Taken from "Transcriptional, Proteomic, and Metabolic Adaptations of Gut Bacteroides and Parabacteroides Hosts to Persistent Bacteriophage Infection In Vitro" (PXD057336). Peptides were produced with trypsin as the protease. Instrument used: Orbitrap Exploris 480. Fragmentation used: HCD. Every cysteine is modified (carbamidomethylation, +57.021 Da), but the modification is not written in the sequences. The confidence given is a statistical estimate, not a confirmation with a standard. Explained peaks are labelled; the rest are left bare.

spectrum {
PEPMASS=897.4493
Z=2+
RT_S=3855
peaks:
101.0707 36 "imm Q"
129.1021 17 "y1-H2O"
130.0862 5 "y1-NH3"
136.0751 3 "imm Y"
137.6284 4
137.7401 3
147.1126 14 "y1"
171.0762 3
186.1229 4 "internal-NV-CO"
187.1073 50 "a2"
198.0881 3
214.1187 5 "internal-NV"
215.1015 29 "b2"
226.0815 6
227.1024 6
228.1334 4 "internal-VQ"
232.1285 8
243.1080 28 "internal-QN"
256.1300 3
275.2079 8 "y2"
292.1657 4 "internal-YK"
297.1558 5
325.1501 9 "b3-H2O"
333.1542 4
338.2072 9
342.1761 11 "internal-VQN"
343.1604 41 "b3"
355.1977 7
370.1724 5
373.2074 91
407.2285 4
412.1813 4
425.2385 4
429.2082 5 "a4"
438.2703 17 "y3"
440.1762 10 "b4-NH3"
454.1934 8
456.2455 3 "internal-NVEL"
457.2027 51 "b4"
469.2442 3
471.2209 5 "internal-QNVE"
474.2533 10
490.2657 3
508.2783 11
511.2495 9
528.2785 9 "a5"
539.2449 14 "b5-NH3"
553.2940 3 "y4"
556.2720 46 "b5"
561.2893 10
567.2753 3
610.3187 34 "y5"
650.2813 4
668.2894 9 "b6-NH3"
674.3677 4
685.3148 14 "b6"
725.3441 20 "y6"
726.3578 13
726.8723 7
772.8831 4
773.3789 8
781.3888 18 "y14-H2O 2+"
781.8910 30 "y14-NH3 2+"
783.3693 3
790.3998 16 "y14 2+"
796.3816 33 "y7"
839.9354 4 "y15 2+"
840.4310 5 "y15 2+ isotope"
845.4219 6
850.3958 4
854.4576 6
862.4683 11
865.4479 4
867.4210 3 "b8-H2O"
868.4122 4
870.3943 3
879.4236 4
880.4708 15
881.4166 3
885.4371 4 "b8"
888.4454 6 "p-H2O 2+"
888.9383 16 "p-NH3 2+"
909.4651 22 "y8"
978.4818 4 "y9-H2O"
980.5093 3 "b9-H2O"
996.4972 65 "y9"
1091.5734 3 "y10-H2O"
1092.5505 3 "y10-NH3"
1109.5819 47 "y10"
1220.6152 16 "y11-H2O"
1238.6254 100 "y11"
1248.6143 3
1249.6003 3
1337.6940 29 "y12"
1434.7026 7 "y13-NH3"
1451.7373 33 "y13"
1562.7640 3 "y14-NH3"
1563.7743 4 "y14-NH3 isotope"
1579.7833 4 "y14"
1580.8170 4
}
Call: DVQNVELSLADGDYKK - almost certain, 99%
Chemical formula: C77H124N20O29
Theoretical neutral mass: 1792.8843 Da
Error: -0.1 ppm
Explained intensity: 74%
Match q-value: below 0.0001
Observed mass: 1792.884 Da
Order not shown by the fragments: none